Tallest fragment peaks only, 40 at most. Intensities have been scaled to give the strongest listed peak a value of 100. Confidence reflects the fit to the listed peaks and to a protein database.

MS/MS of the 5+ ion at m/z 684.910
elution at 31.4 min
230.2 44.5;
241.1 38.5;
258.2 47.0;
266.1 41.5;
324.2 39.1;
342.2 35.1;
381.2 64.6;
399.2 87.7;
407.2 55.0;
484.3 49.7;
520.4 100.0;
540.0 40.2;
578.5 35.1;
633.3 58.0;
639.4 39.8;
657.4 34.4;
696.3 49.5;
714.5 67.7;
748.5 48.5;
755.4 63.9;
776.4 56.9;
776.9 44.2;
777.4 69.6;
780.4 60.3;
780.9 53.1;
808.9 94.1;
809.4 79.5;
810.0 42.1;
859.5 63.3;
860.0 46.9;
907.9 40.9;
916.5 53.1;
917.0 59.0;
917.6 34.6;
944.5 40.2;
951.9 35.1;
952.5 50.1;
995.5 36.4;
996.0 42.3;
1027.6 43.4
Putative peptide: QETGIAGHPTYQFSAN(deam)TGPAHYM(ox)TEGHLTMR
Reliability: 45%
Could also be: QETGIAGHPTYQ(deam)FSANTGPAHYM(ox)TEGHLTMR (20%); QETGIAGHPTYQFSAN(deam)TGPAH(ox)YMTEGHLTMR (10%); QETGIAGHPTYQFSANTGPAHYM(ox)TEGHLTMR selected as M+1 (5%)
Source protein: Dual specificity tyrosine-phosphorylation-regulated kinase 1A (DYRK1A, Q13627) | Species: Homo sapiens | Observed mass: 3419.514 Da
What each peak is (best match): a2 230.2, b2 258.2, y3 407.2, y4 520.4, b11++ 578.5, y5 or b7 657.4, y6 714.5, y15++ 859.5, y16++ 917.0, y8 944.5, y17++ 952.5, y18++ 996.0

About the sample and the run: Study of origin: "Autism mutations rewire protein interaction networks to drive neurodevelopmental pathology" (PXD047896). The sample under study is from Homo sapiens. Conditions of this sample: method: Orbitrap Fusion Lumos, label-free. The peptides come from proteins digested with trypsin. Method used for fragmentation: HCD. Fragment tolerance: 0.5 m/z.